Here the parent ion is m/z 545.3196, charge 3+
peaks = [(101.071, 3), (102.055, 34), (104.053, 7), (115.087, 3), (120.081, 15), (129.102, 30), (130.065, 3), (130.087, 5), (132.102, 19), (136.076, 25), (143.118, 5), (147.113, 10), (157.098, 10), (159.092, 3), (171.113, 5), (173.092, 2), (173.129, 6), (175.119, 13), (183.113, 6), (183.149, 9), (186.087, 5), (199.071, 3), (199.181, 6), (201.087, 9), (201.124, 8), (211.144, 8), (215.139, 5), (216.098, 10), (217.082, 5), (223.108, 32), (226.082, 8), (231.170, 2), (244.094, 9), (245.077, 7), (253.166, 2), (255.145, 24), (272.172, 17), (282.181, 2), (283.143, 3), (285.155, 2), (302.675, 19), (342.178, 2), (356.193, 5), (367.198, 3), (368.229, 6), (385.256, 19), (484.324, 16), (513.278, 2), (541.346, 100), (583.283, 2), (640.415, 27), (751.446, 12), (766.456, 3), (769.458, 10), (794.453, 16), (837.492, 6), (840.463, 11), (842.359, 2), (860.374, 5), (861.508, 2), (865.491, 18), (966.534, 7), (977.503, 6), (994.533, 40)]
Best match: NEIRPLAAEVGVLPR
Match confidence: near certain
Also possible: none
PTMs: none | Calculated monoisotopic mass: 1632.9311 Da | Error: +3.6 ppm | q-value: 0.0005 | Measured neutral mass: 1632.937 Da
Marked peaks: y1 (175.119) | y2 (272.172) | y3 (385.256) | y4 (484.324) | y5 (541.346) | y6 (640.415) | y7 (769.458) | b2 (244.094) | b4 (513.278) | b7 (794.453) | b8 (865.491) | b9 (994.533) | y2-17 (255.145) | y3-17 (368.229) | y7-18 (751.446) | b2-18 (226.082) | b9-17 (977.503) | a2 (216.098) | a7 (766.456) | a8 (837.492) | a9 (966.534) | int. VG-28 (129.102) | int. VG (157.098) | int. AE-28 (173.092) | int. PL-28 (183.149) | int. AE (201.087) | int. PL (211.144) | int. PLA (282.181) | E immonium (102.055)

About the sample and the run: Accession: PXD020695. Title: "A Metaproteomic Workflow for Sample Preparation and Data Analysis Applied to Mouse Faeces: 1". Sample conditions: organism: mouse gut metagenome; material: faeces. Digestion was done with trypsin. MS2 spectra: HCD, acquired on Q Exactive HF.